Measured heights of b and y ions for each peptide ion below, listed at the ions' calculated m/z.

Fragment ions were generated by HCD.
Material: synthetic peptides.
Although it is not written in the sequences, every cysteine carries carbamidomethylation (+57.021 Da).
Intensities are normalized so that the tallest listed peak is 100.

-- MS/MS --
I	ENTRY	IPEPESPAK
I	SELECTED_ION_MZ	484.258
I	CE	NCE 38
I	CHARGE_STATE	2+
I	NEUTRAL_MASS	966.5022
No.	m/z (Th)	Rel. Int.	Ion
1	147.113	20	y1+
2	211.144	8	b2+
3	218.150	5	y2+
4	314.669	12	y6++
5	315.203	32	y3+
6	340.187	3	b3+
7	402.235	25	y4+
8	427.716	16	y8++
9	531.277	6	y5+
10	628.330	100	y6+
11	757.373	12	y7+
12	854.425	12	y8+

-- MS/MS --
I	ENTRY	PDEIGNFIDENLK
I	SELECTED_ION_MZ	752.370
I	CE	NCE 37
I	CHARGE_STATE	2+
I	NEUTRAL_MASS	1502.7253
No.	m/z (Th)	Rel. Int.	Ion
1	147.113	21	y1+
2	213.087	87	b2+
3	260.197	13	y2+
4	342.130	100	b3+
5	374.240	13	y3+
6	455.214	9	b4+
7	503.282	17	y4+
8	512.235	4	b5+
9	618.309	18	y5+
10	731.393	12	y6+
11	773.346	7	b7+
12	878.462	15	y7+
13	992.505	5	y8+
14	1001.457	5	b9+
15	1049.526	24	y9+
16	1162.610	6	y10+
17	1406.680	5	y12+

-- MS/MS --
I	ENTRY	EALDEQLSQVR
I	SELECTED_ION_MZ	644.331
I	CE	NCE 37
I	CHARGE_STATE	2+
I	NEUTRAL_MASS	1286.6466
No.	m/z (Th)	Rel. Int.	Ion
1	175.119	30	y1+
2	201.087	48	b2+
3	274.187	20	y2+
4	314.171	3	b3+
5	402.246	20	y3+
6	429.198	5	b4+
7	489.278	91	y4+
8	602.362	79	y5+
9	686.299	2	b6+
10	730.421	60	y6+
11	859.463	65	y7+
12	974.490	100	y8+
13	1087.574	29	y9+
14	1158.611	2	y10+